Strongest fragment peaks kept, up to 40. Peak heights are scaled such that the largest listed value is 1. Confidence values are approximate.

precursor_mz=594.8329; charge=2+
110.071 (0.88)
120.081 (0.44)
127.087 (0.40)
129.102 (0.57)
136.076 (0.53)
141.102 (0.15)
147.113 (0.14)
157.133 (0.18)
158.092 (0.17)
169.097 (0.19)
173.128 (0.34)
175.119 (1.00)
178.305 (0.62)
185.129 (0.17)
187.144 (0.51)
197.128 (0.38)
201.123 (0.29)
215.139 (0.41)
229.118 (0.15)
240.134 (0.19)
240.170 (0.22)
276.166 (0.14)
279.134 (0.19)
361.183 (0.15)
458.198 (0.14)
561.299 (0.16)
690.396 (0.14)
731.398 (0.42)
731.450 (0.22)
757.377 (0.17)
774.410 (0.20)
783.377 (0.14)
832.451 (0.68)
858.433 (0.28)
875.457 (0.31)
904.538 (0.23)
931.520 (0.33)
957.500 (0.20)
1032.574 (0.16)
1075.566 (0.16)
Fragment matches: 175.119 y1, 561.299 y4, 731.398 y6, 832.451 y7, 931.520 y8, 1032.574 y9, 158.092 y1-NH3, 240.134 b2-H2O, 129.102 a1
Top hit: (+43.01)-LTVTGLEKER
Confidence: 40%
Close rivals: LTVTGLEK(+43.01)ER, 15%
The fragments leave the site open.
Observed mass: 1187.651 Da

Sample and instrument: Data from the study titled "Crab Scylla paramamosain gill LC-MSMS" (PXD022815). This sample is of Scylla paramamosain origin. Proteolysis was carried out with trypsin. For these measurements the instrument was Orbitrap Fusion Lumos and fragmentation was done by HCD.